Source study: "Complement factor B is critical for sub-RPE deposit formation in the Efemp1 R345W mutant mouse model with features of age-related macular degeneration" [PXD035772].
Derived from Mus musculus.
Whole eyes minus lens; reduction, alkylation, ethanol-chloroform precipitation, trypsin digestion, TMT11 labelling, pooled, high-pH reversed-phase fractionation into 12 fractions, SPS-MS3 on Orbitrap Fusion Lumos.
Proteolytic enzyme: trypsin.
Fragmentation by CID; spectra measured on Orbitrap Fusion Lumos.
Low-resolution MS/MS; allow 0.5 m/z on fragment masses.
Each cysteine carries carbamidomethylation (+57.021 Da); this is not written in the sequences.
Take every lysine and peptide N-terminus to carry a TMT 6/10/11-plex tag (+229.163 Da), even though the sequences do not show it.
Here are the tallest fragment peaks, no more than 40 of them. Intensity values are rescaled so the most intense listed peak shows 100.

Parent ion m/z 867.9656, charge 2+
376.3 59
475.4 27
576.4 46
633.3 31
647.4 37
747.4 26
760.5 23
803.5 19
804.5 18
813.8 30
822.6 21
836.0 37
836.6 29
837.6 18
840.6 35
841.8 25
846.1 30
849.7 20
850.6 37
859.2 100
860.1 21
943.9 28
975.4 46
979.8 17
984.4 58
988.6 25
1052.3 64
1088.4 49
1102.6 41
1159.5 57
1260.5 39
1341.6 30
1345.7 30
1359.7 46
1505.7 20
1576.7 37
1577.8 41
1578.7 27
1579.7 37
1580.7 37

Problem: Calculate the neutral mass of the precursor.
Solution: That works out to 1733.917 Da: (m/z − 1.00728) × 2.

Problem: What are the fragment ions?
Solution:
ion	m/z
p-H2O^2+	859.2
y1	376.3
b9	1159.5
b8	1088.4
y3	576.4
b11	1359.7
b7	975.4
y9	1102.6
b10	1260.5
y4	647.4
b3	633.3
y11	1345.7
b11-H2O	1341.6
y2	475.4
b4	747.4
y8	988.6
y5	760.5

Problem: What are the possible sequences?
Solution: CNENGGNLATVK, 0.99

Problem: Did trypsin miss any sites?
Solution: It has none.

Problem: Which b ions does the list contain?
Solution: b3, b4, b7, b8, b9, b10 and b11.

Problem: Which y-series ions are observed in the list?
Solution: y1, y2, y3, y4, y5, y8, y9 and y11.